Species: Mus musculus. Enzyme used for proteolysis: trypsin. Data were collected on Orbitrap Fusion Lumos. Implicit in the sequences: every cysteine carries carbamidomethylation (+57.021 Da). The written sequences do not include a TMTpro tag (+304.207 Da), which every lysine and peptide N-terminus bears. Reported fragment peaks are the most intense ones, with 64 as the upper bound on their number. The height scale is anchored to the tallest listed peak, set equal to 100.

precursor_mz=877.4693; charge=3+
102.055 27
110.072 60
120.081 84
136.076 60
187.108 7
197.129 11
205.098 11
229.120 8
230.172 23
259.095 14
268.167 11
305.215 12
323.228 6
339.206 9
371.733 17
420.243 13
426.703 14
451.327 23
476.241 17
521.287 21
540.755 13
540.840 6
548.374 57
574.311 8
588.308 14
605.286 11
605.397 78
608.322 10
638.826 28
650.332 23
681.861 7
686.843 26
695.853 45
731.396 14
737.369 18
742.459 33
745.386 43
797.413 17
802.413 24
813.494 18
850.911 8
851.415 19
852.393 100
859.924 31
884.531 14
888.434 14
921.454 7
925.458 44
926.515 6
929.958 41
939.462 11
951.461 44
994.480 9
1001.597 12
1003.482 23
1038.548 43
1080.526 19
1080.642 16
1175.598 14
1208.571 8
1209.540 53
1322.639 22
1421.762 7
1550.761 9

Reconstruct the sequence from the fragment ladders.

The neutral mass is 2629.386 Da for the 3+ precursor at m/z 877.4693.

Stepping through the y ions from the C-terminus, beginning from water plus a proton (19.018):
y1 451.327: +432.309 = K(+304.21)
y2 548.374: +97.047 = P
y3 605.397: +57.023 = G
y4 742.459: +137.062 = H
y5 813.494: +71.035 = A
y6 884.531: +71.037 = A
y8 1080.642: +196.111 = maybe P + V; order not shown
Between the last y ion and the whole peptide (MH+): 1549.75 = an open gap

Stepping through the b ions from the N-terminus, beginning from a proton (1.007):
b1 420.243: +419.236 = D with the terminal +304.21
b2 521.287: +101.044 = T
b3 608.322: +87.035 = S
b4 737.369: +129.047 = E
b5 852.393: +115.024 = D
b6 951.461: +99.068 = V
b8 1209.540: +258.079 = possibly E + E
b9 1322.639: +113.099 = L/I
b11 1550.761: +228.122 = maybe D + L/I, or E + V; order not shown

Reading, N- to C-terminus: DTSEDV<gap 258.079>L<gap 228.122><gap 196.111>AAHGPK (unresolved stretches are given as masses). Leu and Ile weigh the same, so both are written L.

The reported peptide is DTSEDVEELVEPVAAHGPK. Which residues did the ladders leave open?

EE accounts for the 258.079 gap (calc. 258.085).
VE accounts for the 228.122 gap (calc. 228.111).
PV accounts for the 196.111 gap (calc. 196.121).
Whole peptide: calculated 2629.373 Da, measured 2629.386.

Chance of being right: 99%
Peak identities:
- imm. E, 102.06
- imm. H, 110.07
- int PVA, 268.17
- cleaved tag, 305.22
- int PVAA, 339.21
- y4(2+), 371.73
- b1, 420.24
- y1, 451.33
- b2, 521.29
- y2, 548.37
- y3, 605.40
- b3, 608.32
- b4, 737.37
- y4, 742.46
- y5, 813.49
- b5, 852.39
- y6, 884.53
- b6, 951.46
- y8, 1080.64
- b8, 1209.54
- b9, 1322.64
- b11, 1550.76